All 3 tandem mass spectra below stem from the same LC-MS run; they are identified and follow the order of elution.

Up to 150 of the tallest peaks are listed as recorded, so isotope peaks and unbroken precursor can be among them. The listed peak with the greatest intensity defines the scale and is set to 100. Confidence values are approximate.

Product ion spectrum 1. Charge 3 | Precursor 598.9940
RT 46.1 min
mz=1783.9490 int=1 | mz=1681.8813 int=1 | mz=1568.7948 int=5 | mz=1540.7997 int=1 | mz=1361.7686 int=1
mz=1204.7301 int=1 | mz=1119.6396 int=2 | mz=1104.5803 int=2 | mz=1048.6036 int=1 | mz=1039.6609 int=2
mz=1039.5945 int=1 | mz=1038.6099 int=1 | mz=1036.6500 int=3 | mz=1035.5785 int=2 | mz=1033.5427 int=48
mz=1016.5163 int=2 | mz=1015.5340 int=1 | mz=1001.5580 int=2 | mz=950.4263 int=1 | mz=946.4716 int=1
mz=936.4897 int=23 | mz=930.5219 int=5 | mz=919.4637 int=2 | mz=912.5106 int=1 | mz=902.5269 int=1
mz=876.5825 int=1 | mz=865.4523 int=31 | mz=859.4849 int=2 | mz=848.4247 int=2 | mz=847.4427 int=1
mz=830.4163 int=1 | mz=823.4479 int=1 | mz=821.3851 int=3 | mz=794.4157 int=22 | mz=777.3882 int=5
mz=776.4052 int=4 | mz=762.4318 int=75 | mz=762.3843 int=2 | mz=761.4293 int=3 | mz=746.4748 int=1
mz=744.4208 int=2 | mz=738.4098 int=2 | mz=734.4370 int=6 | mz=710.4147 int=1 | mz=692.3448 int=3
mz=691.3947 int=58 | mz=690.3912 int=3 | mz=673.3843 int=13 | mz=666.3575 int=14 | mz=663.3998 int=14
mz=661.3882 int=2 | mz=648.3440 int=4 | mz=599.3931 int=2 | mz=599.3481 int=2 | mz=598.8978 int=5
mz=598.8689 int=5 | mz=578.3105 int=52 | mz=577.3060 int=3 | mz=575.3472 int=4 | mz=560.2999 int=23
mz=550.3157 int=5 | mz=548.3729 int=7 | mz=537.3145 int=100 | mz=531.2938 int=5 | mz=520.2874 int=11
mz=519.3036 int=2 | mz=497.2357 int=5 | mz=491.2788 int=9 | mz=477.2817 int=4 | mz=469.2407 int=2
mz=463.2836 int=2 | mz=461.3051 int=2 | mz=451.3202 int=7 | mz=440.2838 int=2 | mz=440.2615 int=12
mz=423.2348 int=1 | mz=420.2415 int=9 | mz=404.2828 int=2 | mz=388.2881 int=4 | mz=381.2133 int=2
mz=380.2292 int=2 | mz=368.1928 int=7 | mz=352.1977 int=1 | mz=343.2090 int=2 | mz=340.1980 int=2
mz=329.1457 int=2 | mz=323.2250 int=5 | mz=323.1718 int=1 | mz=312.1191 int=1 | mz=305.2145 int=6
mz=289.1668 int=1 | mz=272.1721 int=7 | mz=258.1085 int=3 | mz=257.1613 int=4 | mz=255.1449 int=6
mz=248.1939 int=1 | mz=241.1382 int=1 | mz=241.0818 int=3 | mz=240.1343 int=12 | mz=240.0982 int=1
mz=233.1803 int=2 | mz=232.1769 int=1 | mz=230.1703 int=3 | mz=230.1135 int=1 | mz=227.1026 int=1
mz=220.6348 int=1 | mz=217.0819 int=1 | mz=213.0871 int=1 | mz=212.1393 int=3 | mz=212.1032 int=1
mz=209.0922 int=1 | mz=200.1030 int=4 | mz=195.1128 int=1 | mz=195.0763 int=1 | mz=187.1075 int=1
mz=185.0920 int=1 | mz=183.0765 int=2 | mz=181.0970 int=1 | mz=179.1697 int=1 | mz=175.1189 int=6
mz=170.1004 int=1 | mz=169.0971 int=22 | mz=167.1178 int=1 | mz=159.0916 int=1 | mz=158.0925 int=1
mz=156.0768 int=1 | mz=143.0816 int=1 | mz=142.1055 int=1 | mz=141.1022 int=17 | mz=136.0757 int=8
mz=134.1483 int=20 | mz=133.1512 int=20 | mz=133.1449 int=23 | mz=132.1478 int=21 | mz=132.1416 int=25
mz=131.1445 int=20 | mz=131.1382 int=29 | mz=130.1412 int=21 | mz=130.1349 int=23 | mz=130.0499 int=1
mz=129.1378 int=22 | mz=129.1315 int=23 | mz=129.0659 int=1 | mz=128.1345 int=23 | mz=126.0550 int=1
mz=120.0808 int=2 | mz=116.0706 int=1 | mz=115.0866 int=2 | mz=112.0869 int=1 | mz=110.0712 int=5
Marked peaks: R-NH3 immonium (112.0869) | int. AA-CO (115.0866) | reporter ion (128.1345) | reporter ion (129.1315) | reporter ion (129.1378) | reporter ion (130.1349) | reporter ion (130.1412) | reporter ion (131.1382) | reporter ion (131.1445) | reporter ion (132.1416) | reporter ion (132.1478) | reporter ion (133.1449) | reporter ion (133.1512) | reporter ion (134.1483) | int. AP-CO (141.1022) | int. AP-CO M+1 (142.1055) | int. AA (143.0816) | y1-NH3 (158.0925) | int. PP-CO (167.1178) | int. AP (169.0971) | int. AP M+1 (170.1004) | y1 (175.1189) | int. PP (195.1128) | int. AQ (200.1030) | int. EP-H2O (209.0922) | y4^2+ (220.6348) | int. EP (227.1026) | int. QE-CO (230.1135) | int. QE-H2O (240.0982) | int. APA (240.1343) | int. APA M+1 (241.1382) | y2-NH3 (255.1449) | int. QE (258.1085) | y2 (272.1721) | intact tag (305.2145) | int. AQE (329.1457) | y3 (343.2090) | int. PAAQ (368.1928) | b1 (420.2415) | y4-NH3 (423.2348) | y4 (440.2615) | a2 (463.2836) | b2 (491.2788) | int. PAAQE (497.2357) | y5-NH3 (520.2874) | y5 (537.3145) | a3 (550.3157) | b3-H2O (560.2999) | b3 (578.3105) | y6-H2O (648.3440) | a4 (663.3998) | y6 (666.3575) | b4-H2O (673.3843) | b4 (691.3947) | a5 (734.4370) | b5-H2O (744.4208) | b5 (762.4318) | y7-H2O (776.4052) | y7-NH3 (777.3882) | y7 (794.4157) | y8-H2O (847.4427) | y8-NH3 (848.4247) | b6 (859.4849) | y8 (865.4523) | a7 (902.5269) | b7-H2O (912.5106) | y9-NH3 (919.4637) | b7 (930.5219) | y9 (936.4897) | b8 (1001.5580) | y10-H2O (1015.5340) | y10-NH3 (1016.5163) | y10 (1033.5427) | y11 (1104.5803)
Possible sequences:
  (+304.21)-DASLAPAAQEPPAPR [0.99]
Mods: a TMTpro tag on the N-terminus
Precursor mass error: +0.3 ppm
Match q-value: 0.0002

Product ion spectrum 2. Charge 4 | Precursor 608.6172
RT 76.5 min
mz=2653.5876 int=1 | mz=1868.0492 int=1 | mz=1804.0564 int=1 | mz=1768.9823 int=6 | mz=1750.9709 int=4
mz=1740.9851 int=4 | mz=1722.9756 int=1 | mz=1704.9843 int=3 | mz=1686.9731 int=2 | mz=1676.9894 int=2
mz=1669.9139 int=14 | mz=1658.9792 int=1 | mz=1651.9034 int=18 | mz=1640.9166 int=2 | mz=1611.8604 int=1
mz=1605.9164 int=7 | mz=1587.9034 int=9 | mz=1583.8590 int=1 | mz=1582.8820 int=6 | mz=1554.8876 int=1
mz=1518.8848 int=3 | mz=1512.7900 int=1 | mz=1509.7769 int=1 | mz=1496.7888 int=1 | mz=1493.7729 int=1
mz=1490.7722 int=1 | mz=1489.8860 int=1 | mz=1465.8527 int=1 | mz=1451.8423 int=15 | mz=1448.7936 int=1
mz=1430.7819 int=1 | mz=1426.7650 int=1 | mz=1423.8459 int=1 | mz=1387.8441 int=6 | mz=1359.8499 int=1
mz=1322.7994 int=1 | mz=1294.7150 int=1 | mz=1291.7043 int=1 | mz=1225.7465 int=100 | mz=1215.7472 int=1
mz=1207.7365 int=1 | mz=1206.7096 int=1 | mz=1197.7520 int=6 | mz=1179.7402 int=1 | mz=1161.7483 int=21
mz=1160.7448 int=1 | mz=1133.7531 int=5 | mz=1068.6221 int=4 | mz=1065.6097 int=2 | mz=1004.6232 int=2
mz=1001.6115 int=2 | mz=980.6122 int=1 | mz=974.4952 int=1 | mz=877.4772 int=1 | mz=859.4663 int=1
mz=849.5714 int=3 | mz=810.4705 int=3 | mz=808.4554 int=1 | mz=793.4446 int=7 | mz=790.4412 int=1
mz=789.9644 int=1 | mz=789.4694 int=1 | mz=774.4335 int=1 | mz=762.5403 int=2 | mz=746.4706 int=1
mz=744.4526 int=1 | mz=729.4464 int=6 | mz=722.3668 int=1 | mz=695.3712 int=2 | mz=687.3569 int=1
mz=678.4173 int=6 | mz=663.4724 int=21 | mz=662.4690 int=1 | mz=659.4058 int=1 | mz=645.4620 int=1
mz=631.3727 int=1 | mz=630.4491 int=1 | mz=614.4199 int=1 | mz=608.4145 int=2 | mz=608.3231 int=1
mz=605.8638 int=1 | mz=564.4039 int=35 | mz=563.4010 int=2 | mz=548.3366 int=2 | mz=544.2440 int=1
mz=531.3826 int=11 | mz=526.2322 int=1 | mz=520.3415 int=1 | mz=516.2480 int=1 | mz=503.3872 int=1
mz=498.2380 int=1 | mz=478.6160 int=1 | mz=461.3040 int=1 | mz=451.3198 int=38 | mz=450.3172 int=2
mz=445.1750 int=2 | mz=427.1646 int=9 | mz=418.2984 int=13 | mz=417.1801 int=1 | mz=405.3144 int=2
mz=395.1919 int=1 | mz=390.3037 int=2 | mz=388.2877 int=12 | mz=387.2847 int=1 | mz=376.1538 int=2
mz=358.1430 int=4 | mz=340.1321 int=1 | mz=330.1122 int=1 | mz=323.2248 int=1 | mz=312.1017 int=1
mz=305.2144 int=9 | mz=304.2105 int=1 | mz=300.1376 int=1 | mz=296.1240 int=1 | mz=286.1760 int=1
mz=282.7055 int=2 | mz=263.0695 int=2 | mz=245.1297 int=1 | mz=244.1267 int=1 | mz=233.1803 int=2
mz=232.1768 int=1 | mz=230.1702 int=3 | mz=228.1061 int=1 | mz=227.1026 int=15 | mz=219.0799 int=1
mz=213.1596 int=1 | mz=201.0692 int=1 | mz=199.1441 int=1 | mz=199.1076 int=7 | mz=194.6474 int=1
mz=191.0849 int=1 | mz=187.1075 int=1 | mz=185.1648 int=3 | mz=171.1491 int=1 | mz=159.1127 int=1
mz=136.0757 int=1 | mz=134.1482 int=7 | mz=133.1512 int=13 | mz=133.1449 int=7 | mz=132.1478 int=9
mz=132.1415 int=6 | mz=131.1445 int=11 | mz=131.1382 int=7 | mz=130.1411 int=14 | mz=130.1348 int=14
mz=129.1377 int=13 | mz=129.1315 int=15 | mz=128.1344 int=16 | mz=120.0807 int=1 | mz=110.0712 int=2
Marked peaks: reporter ion (128.1344) | reporter ion (129.1315) | reporter ion (129.1377) | reporter ion (130.1348) | reporter ion (130.1411) | reporter ion (131.1382) | reporter ion (131.1445) | reporter ion (132.1415) | reporter ion (132.1478) | reporter ion (133.1449) | reporter ion (133.1512) | reporter ion (134.1482) | int. SV-CO (159.1127) | int. VV-CO (171.1491) | int. VL-CO (185.1648) | int. SV (187.1075) | int. MS-CO (191.0849) | int. PE-CO (199.1076) | int. VV (199.1441) | int. MS-H2O (201.0692) | int. VL (213.1596) | int. MS (219.0799) | int. PE (227.1026) | int. PE M+1 (228.1061) | int. M(+15.99)D (263.0695) | y2^2+ (282.7055) | int. SVV (286.1760) | intact tag (305.2144) | int. PEM-H2O (340.1321) | int. PEM (358.1430) | int. LM(+15.99)D (376.1538) | a1 (390.3037) | b1 (418.2984) | int. PEMS (445.1750) | y1 (451.3198) | a2 (503.3872) | int. DK(+304.21)-CO (520.3415) | b2 (531.3826) | int. PEMSV (544.2440) | int. DK(+304.21) (548.3366) | y2 (564.4039) | b3-CH4SO (614.4199) | y3-H2O (645.4620) | int. K(+304.21)PE (659.4058) | y3 (663.4724) | b3 (678.4173) | int. M(+15.99)DK(+304.21) (695.3712) | b4-CH4SO (729.4464) | y4 (762.5403) | int. DK(+304.21)PE (774.4335) | int. K(+304.21)PEM (790.4412) | b4 (793.4446) | int. LM(+15.99)DK(+304.21) (808.4554) | y5 (849.5714) | y6 (980.6122) | b5-CH4SO (1161.7483) | a5 (1197.7520) | y8 (1206.7096) | b5-H2O (1207.7365) | b5 (1225.7465) | b6 (1322.7994) | b7-CH4SO (1387.8441) | a7 (1423.8459) | b7 (1451.8423) | b8-CH4SO (1518.8848) | a8 (1554.8876) | b8 (1582.8820) | b9-CH4SO (1605.9164) | b9-H2O (1651.9034) | b9 (1669.9139) | b10-CH4SO (1704.9843) | a10 (1740.9851) | b10-H2O (1750.9709) | b10 (1768.9823) | b11-CH4SO (1804.0564) | b11 (1868.0492)
Possible sequences:
  (+304.21)-ILM(+15.99)DK(+304.21)PEMSVVLK(+304.21) [0.99]
Mods: a TMTpro tag on the N-terminus, oxidation on M3, a TMTpro tag on K5 and a TMTpro tag on K13
Precursor mass error: -0.6 ppm
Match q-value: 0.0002

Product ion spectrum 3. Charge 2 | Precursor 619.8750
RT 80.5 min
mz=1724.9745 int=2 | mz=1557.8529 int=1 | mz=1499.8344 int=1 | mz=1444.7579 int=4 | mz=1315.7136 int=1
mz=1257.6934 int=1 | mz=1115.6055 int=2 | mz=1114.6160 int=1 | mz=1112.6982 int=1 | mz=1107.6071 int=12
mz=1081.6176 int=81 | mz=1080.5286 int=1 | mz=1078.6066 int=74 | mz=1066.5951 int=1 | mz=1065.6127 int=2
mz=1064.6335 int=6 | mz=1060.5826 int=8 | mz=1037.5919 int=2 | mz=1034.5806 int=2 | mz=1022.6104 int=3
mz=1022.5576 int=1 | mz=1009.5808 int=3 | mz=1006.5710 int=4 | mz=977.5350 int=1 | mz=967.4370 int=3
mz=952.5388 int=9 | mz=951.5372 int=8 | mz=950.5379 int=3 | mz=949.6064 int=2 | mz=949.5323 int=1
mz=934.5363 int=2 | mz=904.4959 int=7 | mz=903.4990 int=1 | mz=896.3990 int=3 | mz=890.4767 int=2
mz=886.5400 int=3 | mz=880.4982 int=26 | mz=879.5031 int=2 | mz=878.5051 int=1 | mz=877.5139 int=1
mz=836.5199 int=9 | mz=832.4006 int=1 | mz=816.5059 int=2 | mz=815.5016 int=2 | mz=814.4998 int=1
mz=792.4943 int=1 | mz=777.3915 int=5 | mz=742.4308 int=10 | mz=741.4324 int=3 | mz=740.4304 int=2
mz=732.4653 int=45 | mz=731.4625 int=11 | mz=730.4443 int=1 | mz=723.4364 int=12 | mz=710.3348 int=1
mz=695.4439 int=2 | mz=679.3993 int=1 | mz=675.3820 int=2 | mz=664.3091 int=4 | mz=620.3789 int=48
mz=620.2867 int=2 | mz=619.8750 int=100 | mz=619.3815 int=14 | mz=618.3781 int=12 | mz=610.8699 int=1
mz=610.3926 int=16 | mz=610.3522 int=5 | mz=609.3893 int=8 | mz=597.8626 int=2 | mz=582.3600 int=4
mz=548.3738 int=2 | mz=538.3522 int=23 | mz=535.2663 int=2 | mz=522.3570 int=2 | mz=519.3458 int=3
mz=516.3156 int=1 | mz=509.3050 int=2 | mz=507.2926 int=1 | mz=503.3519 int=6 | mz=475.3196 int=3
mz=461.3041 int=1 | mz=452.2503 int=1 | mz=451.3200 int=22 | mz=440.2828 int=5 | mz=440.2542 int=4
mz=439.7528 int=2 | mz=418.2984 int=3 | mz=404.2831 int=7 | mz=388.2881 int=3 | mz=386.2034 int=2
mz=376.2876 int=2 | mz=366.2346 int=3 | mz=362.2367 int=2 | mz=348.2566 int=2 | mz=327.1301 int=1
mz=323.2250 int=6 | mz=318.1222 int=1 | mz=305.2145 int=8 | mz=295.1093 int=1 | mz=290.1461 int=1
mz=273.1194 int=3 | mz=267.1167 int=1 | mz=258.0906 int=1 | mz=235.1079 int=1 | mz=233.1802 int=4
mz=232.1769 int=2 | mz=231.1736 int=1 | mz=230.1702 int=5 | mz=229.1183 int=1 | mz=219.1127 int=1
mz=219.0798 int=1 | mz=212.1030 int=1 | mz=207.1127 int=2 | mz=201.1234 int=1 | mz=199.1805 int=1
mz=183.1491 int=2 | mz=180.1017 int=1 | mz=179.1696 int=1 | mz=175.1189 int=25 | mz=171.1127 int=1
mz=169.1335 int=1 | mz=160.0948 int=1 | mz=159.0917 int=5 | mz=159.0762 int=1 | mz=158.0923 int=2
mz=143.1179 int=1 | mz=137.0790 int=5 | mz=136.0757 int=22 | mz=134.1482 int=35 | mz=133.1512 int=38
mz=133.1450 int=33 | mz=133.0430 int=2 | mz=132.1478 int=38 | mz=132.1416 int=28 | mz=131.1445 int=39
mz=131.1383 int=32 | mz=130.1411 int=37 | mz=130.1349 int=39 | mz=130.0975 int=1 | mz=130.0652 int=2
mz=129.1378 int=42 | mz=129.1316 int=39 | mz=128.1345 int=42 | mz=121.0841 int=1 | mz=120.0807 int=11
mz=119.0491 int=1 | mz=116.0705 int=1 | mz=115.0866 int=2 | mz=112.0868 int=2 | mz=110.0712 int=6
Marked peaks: R-NH3 immonium (112.0868) | F immonium (120.0807) | F immonium M+1 (121.0841) | reporter ion (128.1345) | reporter ion (129.1316) | reporter ion (129.1378) | reporter ion (130.1349) | reporter ion (130.1411) | reporter ion (131.1383) | reporter ion (131.1445) | reporter ion (132.1416) | reporter ion (132.1478) | reporter ion (133.1450) | reporter ion (133.1512) | reporter ion (134.1482) | y1-NH3 (158.0923) | y1 (175.1189) | y2-NH3 (273.1194) | y2 (290.1461) | intact tag (305.2145) | b1 (362.2367) | y3-NH3 (386.2034) | b2 (509.3050) | y4 (516.3156) | a3 (582.3600) | b3 (610.3522) | precursor-H2O^2+ (610.8699) | precursor^2+ (619.8750) | precursor^2+ M+1 (620.3789) | a4 (695.4439) | b4 (723.4364) | y6 (730.4443) | b5 (836.5199) | y7 (877.5139) | b6 (949.6064) | b7 (1064.6335)
Possible sequences:
  (+304.21)-GFTLLLDR [0.90]
Mods: a TMTpro tag on the N-terminus
Precursor mass error: -0.1 ppm
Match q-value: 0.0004

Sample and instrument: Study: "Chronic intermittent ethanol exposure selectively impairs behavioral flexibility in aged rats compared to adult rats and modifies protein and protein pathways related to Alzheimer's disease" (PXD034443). Sample species: Rattus norvegicus. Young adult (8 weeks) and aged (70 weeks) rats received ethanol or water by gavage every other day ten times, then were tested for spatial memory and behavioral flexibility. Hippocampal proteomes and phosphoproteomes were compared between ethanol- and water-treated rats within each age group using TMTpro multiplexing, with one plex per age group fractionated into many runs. Sample details: material: hippocampus; time: aged (70 weeks old at start); tmt mix: ethanol gavage and water gavage rats; fraction: 14. Digestion protease: trypsin. The peptides were measured on Q Exactive HF.